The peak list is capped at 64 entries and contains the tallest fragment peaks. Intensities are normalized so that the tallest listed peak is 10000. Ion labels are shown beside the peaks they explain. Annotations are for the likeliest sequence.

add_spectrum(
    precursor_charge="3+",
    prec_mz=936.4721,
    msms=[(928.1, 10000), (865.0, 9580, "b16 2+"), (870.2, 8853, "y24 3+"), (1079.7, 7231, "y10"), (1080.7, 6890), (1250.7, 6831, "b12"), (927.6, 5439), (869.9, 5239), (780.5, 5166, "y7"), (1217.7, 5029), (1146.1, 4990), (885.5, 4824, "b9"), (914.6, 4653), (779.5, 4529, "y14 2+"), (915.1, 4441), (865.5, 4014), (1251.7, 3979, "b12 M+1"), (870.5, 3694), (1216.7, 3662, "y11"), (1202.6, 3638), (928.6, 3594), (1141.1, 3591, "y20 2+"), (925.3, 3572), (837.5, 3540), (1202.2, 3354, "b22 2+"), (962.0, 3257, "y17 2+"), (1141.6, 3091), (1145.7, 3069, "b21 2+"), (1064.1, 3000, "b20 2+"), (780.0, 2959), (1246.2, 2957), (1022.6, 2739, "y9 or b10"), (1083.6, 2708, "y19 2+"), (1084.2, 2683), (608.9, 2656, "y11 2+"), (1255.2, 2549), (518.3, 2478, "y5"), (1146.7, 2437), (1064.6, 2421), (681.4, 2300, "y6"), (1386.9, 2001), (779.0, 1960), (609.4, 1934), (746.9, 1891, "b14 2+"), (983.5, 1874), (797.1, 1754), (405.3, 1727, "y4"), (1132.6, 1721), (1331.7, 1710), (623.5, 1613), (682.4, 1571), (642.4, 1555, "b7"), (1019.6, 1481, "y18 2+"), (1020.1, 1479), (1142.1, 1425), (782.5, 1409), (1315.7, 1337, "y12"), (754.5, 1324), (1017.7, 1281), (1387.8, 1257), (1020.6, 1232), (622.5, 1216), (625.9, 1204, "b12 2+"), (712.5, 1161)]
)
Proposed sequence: AEVAGVDKDHLDIQ[+0.9840]VHGNQVYISGNK (0.95)
Modified residues: deamidation on Q14; Calculated mass: 2806.3886 Da; Mass error: +2.1 ppm; Matched intensity: 45%; Bond coverage: 13 of 25; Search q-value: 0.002; From protein: Heat-shock protein Hsp20 (BAE27_12030, A0A1E7YSW6); Protein positions: 60-85; Organism: Acidithiobacillus caldus; Neutral mass: 2806.394 Da

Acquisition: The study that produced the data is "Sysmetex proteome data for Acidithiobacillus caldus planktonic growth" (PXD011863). Material from Acidithiobacillus caldus was analysed. Part of a biomining project studying planktonic and mineral-attached (biofilm) cells of acidophilic bacteria during chalcopyrite bioleaching, alone or in combinations and inoculation orders. This dataset holds proteomes of planktonic Acidithiobacillus caldus cells. Enzymatic digestion was performed using trypsin. Instrument used: LTQ Orbitrap Elite. MS2 resolution: low (0.5 m/z tolerance).